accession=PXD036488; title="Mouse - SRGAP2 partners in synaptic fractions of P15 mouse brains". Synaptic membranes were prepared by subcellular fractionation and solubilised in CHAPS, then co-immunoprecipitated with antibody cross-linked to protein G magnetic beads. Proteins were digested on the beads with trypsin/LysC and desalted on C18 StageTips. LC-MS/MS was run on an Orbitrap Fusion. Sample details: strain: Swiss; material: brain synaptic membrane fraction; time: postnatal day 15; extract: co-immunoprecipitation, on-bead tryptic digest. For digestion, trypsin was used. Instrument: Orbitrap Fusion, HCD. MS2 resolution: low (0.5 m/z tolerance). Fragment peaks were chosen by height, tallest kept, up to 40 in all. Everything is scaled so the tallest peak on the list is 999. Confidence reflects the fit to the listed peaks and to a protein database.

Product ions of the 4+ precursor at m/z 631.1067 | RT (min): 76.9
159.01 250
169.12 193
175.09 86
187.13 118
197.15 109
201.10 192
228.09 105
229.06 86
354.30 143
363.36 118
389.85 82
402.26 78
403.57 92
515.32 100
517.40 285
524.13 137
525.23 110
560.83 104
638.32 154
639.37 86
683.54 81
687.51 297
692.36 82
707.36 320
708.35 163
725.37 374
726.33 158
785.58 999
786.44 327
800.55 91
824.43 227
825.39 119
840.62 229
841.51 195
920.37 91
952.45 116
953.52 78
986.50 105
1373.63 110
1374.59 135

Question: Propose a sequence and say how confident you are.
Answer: ARLPSLSVQPVSNADWVWLVKR
Reliability: 0.99

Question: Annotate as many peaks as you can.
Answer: y1 +R = 175.09 | y3 +VK = 402.26 | y4 +L = 515.32 | y6 +VW = 800.55 | y7 +W = 986.50 | y11 = 1373.63 | y11^2 = 687.51 | y13^2 +PV = 785.58 | y13^3 = 524.13 | b2 +AR = 228.09 | b6 = 638.32 | b7 +S = 725.37 | b7^2 = 363.36 | b8 +V = 824.43 | b9 +Q = 952.45 | y14-H2O^2 = 840.62 | b7-H2O = 707.36 | immonium W = 159.01 | b7 isotope = 726.33 | b8 isotope = 825.39 | b9 isotope = 953.52

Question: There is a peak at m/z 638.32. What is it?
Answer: The signal at m/z 638.32 corresponds to b6, namely the first 6 residues (ARLPSL), charge 1+.

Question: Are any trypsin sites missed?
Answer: 2, after R2 and K21.